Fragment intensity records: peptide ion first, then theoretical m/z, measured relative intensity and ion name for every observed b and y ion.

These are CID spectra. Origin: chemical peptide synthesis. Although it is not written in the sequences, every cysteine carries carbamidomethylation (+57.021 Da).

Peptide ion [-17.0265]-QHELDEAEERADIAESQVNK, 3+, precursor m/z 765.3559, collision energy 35
244.645(1.0) = y4++
249.098(18.0) = b2
261.156(4.0) = y2
360.224(5.0) = y3
378.141(32.0) = b3
488.283(2.0) = y4
491.225(16.0) = b4
502.256(4.0) = y9++
575.315(14.0) = y5
606.252(27.0) = b5
610.763(5.0) = b10++
615.826(9.0) = y11++
646.281(8.0) = b11++
680.347(23.0) = y12++
703.795(39.0) = b12++
704.357(36.0) = y6
735.294(17.0) = b6
744.868(21.0) = y13++
775.394(14.0) = y7
780.387(28.0) = y14++
795.855(12.0) = b14++
806.332(8.0) = b7
844.908(54.0) = y15++
860.376(9.0) = b15++
888.479(17.0) = y8
902.421(100.0) = y16++
903.892(21.0) = b16++
935.374(9.0) = b8
958.963(77.0) = y17++
967.922(9.0) = b17++
1003.505(6.0) = y9
1017.456(8.0) = b18++
1023.485(71.0) = y18++
1064.417(3.0) = b9
1074.543(10.0) = y10
1230.644(1.0) = y11
1291.555(1.0) = b11
1406.582(2.0) = b12
1519.666(2.0) = b13
1590.703(1.0) = b14

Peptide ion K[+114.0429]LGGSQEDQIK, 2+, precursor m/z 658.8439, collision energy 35
260.197(2.0) = y2
356.229(22.0) = b2
388.255(4.0) = y3
413.251(7.0) = b3
470.272(3.0) = b4
503.282(7.0) = y4
529.249(1.0) = b9++
557.304(3.0) = b5
585.791(1.0) = b10++
632.325(6.0) = y5
685.363(2.0) = b6
760.384(4.0) = y6
814.405(4.0) = b7
847.416(7.0) = y7
904.437(12.0) = y8
929.432(7.0) = b8
961.458(100.0) = y9
1057.491(5.0) = b9
1074.543(6.0) = y10
1170.575(7.0) = b10

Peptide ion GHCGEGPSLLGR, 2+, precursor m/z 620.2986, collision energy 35
195.088(26.0) = b2
232.140(9.0) = y2
345.224(11.0) = y3
355.118(21.0) = b3
412.140(3.0) = b4
458.309(3.0) = y4
523.258(8.0) = y10++
541.182(29.0) = b5
545.341(1.0) = y5
591.788(11.0) = y11++
598.204(12.0) = b6
642.393(18.0) = y6
699.415(51.0) = y7
782.289(2.0) = b8
828.457(10.0) = y8
885.479(63.0) = y9
895.373(10.0) = b9
1008.457(15.0) = b10
1045.510(100.0) = y10
1065.478(4.0) = b11

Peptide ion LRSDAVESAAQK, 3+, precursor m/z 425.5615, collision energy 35
147.113(4.0) = y1
252.642(9.0) = y5++
270.192(2.0) = b2
272.148(4.0) = b5++
275.171(5.0) = y2
317.164(31.0) = y6++
321.682(100.0) = b6++
346.208(30.0) = y3
366.698(13.0) = y7++
386.203(49.0) = b7++
417.246(18.0) = y4
465.238(18.0) = b9++
472.251(4.0) = b4
500.757(4.0) = b10++
504.278(62.0) = y5
543.289(66.0) = b5
564.786(8.0) = b11++
633.320(91.0) = y6
642.357(43.0) = b6
771.400(5.0) = b7

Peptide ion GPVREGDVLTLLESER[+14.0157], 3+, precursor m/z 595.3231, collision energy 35
189.135(3.0) = y1
318.177(15.0) = y2
324.172(3.0) = y5++
356.175(2.0) = b7++
380.714(7.0) = y6++
405.209(43.0) = y3
405.709(9.0) = b8++
410.251(6.0) = b4
431.237(13.0) = y7++
462.251(17.0) = b9++
487.779(6.0) = y8++
512.775(32.0) = b10++
534.252(100.0) = y4
537.314(4.0) = y9++
539.294(3.0) = b5
569.317(86.0) = b11++
625.859(68.0) = b12++
647.336(86.0) = y5
690.380(71.0) = b13++
711.342(8.0) = b7
733.896(31.0) = b14++
760.420(20.0) = y6
765.910(1.0) = y13++
798.417(19.0) = b15++
810.410(6.0) = b8
861.468(16.0) = y7
923.495(11.0) = b9
974.552(2.0) = y8
1024.542(5.0) = b10
1137.626(3.0) = b11

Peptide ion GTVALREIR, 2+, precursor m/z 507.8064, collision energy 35
159.076(4.0) = b2
175.119(77.0) = y1
258.145(13.0) = b3
287.177(3.0) = y4++
288.203(9.0) = y2
299.687(3.0) = b6++
329.182(24.0) = b4
343.719(15.0) = y5++
379.238(33.0) = y6++
417.246(6.0) = y3
420.751(12.0) = b8++
428.772(35.0) = y7++
442.266(9.0) = b5
479.296(10.0) = y8++
573.347(25.0) = y4
598.367(2.0) = b6
686.431(21.0) = y5
757.468(17.0) = y6
840.494(100.0) = b8
856.536(2.0) = y7

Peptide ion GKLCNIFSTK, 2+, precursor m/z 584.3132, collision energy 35
186.124(19.0) = b2
248.160(7.0) = y2
299.208(16.0) = b3
335.193(23.0) = y3
459.238(7.0) = b4
482.261(34.0) = y4
491.755(8.0) = y8++
511.260(4.0) = b9++
555.802(26.0) = y9++
573.281(3.0) = b5
595.345(8.0) = y5
686.365(12.0) = b6
709.388(28.0) = y6
833.434(18.0) = b7
869.419(79.0) = y7
920.466(8.0) = b8
982.503(100.0) = y8
1021.514(14.0) = b9

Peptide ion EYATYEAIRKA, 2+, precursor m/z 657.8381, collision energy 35
218.150(3.0) = y2
279.690(2.0) = y5++
293.113(4.0) = b2
344.211(3.0) = y6++
364.150(3.0) = b3
374.251(10.0) = y3
425.743(7.0) = y7++
465.198(10.0) = b4
476.267(6.0) = y8++
487.335(10.0) = y4
511.785(22.0) = y9++
549.267(10.0) = b9++
558.372(32.0) = y5
593.317(22.0) = y10++
613.314(100.0) = b10++
628.261(23.0) = b5
687.415(25.0) = y6
757.304(4.0) = b6
828.341(5.0) = b7
850.478(27.0) = y7
941.425(5.0) = b8
951.526(18.0) = y8
1022.563(11.0) = y9
1097.526(17.0) = b9
1185.626(1.0) = y10

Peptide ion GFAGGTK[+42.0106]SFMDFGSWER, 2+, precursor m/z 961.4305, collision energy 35
304.162(5.0) = y2
333.156(2.0) = b4
390.177(6.0) = b5
490.241(23.0) = y3
491.225(2.0) = b6
513.739(2.0) = b10++
514.219(2.0) = y8++
571.253(1.0) = b11++
577.273(19.0) = y4
587.753(4.0) = y9++
634.294(66.0) = y5
644.787(6.0) = b12++
661.330(8.0) = b7
673.298(1.0) = b13++
716.322(5.0) = y11++
748.362(9.0) = b8
766.846(3.0) = y12++
781.363(54.0) = y6
795.356(1.0) = y13++
809.853(1.0) = b15++
823.867(20.0) = y14++
859.386(40.0) = y15++
874.375(7.0) = b16++
895.431(12.0) = b9
896.390(66.0) = y7
932.920(51.0) = y16++
1026.471(25.0) = b10
1027.430(60.0) = y8
1141.498(26.0) = b11
1174.499(50.0) = y9
1261.531(100.0) = y10
1288.567(13.0) = b12
1345.588(6.0) = b13
1431.636(30.0) = y11
1432.620(16.0) = b14
1532.684(9.0) = y12
1589.705(7.0) = y13
1618.699(8.0) = b15
1646.727(6.0) = y14
1717.764(3.0) = y15
1747.742(10.0) = b16

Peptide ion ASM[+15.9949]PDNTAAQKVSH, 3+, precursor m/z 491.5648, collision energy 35
306.112(2.0) = b3
470.272(8.0) = y4
478.251(2.0) = y9++
535.765(1.0) = y10++
584.291(100.0) = y11++
598.331(1.0) = y5
657.809(12.0) = y12++
659.309(3.0) = b13++
669.368(2.0) = y6

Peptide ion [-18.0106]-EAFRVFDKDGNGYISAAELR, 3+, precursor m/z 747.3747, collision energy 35
288.203(19.0) = y2
330.145(1.0) = b3
380.222(1.0) = y7++
417.246(3.0) = y3
461.753(4.0) = y8++
486.246(11.0) = b4
488.283(15.0) = y4
490.264(3.0) = y9++
545.769(29.0) = b9++
547.285(7.0) = y10++
559.320(20.0) = y5
574.280(8.0) = b10++
575.796(3.0) = y11++
585.314(16.0) = b5
631.302(18.0) = b11++
633.310(5.0) = y12++
646.352(100.0) = y6
659.812(3.0) = b12++
697.357(32.0) = y13++
732.383(56.0) = b6
741.344(5.0) = b13++
754.871(6.0) = y14++
759.436(64.0) = y7
797.886(3.0) = b14++
828.405(4.0) = y15++
841.402(5.0) = b15++
847.410(56.0) = b7
876.921(4.0) = b16++
877.939(5.0) = y16++
912.439(4.0) = b17++
922.499(16.0) = y8
955.990(2.0) = y17++
975.505(11.0) = b8
976.961(15.0) = b18++
979.521(26.0) = y9
1033.503(3.0) = b19++
1065.042(2.0) = y19++
1090.532(9.0) = b9
1093.564(4.0) = y10
1147.553(2.0) = b10
1150.585(14.0) = y11
1261.596(2.0) = b11
1265.612(5.0) = y12
1318.617(1.0) = b12